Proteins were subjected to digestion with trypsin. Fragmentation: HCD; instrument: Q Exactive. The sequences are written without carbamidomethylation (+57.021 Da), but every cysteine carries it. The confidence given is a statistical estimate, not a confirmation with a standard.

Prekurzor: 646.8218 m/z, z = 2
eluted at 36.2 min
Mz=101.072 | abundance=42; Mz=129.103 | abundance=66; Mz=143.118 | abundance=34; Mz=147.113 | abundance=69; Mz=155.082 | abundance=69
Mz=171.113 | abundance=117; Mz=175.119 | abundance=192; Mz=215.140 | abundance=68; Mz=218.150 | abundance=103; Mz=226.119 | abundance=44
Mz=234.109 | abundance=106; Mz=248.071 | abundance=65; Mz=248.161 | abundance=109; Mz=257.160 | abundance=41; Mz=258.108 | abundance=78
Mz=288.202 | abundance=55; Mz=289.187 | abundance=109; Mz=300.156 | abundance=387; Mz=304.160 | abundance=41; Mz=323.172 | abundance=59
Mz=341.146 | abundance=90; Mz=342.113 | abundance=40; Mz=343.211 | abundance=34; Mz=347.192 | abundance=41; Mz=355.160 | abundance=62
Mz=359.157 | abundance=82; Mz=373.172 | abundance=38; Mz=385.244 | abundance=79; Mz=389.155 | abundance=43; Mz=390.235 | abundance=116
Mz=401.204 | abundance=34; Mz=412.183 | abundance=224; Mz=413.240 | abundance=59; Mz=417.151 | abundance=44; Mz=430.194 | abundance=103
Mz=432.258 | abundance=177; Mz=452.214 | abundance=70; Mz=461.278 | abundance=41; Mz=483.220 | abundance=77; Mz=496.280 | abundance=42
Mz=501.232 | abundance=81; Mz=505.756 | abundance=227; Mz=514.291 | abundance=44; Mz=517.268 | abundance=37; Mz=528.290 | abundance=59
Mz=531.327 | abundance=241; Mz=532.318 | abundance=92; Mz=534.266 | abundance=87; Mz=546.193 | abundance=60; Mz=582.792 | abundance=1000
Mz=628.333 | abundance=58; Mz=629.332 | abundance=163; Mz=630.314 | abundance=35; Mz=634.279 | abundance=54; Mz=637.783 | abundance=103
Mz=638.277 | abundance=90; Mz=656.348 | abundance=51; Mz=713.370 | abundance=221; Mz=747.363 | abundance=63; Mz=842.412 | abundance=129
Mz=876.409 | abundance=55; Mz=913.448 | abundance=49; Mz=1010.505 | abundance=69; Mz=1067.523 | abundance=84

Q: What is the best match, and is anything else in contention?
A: GAPGPAEGGAGGAPAR
Probability correct: 99%
Other contenders: nothing close

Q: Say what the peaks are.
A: y14^2+ = 582.792 | y12^2+ = 505.756 | int(PAEGG) = 412.183 | y9 = 713.370 | y1 = 175.119 | y10 = 842.412 | y13^2+ = 534.266 | y13 = 1067.523 | int(AEG) = 258.108 | int(PAEGGA) = 483.220 | int(PGPAE) = 452.214 | y12 = 1010.505 | int(GPAE) = 355.160 | y6 = 528.290 | int(APGP) = 323.172 | y8 = 656.348 | y11 = 913.448 | b3 = 226.119 | a2 = 101.072 | y3 = 343.211

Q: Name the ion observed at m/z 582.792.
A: It is y14^2+ at m/z 582.792: the last 14 residues (PGPAEGGAGGAPAR), charge 2+.

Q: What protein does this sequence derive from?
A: YqaJ viral recombinase domain-containing protein (YQAJDC, A0A8V0Z8F5, Gallus gallus), residues 87 to 102.

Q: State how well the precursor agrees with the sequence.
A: Compared with the calculated m/z (646.8207), the error amounts to +1.7 ppm.